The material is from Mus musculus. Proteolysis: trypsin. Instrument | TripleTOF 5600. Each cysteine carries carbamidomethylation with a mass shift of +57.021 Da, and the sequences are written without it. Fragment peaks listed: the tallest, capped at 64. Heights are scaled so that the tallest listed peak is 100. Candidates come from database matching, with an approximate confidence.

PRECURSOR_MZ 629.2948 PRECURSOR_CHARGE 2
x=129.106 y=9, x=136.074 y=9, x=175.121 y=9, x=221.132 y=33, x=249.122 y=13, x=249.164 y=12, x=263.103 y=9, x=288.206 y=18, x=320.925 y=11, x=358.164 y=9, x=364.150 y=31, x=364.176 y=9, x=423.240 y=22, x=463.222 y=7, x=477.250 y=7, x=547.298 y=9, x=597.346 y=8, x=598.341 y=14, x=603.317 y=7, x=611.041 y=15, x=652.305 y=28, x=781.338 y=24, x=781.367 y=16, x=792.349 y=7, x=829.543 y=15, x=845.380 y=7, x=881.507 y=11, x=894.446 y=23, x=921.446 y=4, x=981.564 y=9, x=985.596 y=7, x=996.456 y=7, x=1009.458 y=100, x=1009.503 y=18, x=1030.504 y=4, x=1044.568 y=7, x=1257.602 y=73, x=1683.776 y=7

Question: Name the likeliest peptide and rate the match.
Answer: TFDIENDTFR (prob. 0.99)

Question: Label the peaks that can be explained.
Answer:
ion	m/z
y1	175.121
a2	221.132
b2	249.122
internal FD	263.103
internal DIE	358.164
b3	364.150
y3	423.240
y5	652.305
y6	781.338
y7	894.446
y8	1009.458

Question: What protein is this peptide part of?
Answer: ER lumen protein-retaining receptor 3 (Kdelr3, Q8R1L4), residues 85 to 94.

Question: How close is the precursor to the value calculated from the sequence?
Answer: Calculated m/z 629.2909 implies an error of +6.1 ppm.

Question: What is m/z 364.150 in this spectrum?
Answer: m/z 364.150 is labelled b3, which refers to the first 3 residues (TFD), charge 1+.